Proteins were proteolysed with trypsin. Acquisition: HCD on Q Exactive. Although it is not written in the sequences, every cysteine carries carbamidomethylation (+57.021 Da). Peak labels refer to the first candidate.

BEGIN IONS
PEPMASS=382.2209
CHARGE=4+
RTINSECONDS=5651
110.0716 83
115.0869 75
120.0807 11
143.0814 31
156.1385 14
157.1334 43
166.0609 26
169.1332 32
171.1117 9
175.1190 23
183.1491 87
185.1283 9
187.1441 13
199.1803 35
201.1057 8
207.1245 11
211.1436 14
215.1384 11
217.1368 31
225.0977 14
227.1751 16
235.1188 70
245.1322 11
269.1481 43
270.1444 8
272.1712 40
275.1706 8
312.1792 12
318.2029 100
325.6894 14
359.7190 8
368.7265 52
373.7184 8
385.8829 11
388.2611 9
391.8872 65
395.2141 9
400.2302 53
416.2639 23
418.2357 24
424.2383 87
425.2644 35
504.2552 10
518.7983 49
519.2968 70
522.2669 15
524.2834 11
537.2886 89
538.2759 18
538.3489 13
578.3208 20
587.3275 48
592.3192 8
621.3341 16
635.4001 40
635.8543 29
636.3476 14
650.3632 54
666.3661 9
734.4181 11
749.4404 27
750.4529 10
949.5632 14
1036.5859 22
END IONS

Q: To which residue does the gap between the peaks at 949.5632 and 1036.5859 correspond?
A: Between the peaks lies a gap of 87.0227, matching serine (S), for which the residue mass is 87.0320.

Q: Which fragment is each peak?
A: y1 = 175.12 | y2 = 272.17 | y3 = 400.23 | y4 = 537.29 | y4^2+ = 269.15 | y5^2+ = 325.69 | y6 = 749.44 | y8 = 949.56 | y9 = 1036.59 | y9^2+ = 518.80 | y10^2+ = 587.33 | y10^3+ = 391.89 | y11^2+ = 635.85 | y11^3+ = 424.24 | b2 = 143.08 | y10-18^2+ = 578.32 | a2 = 115.09 | int(AL-28) = 157.13 | int(LP-28) = 183.15 | int(AL) = 185.13 | int(PH-28) = 207.12 | int(LP) = 211.14 | int(HS) = 225.10 | int(PH) = 235.12 | int(PHSSI) = 522.27 | int(PHSSIV) = 621.33 | imm H = 110.07

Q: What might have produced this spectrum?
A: AALPHSSIVLHQPR
Estimated confidence: 99%

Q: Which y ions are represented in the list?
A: y1, y2, y3, y4, y5, y6, y8, y9, y10 and y11.

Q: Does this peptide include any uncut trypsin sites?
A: Zero missed sites.

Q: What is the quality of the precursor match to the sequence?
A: Calc. m/z 382.2204, error +1.3 ppm.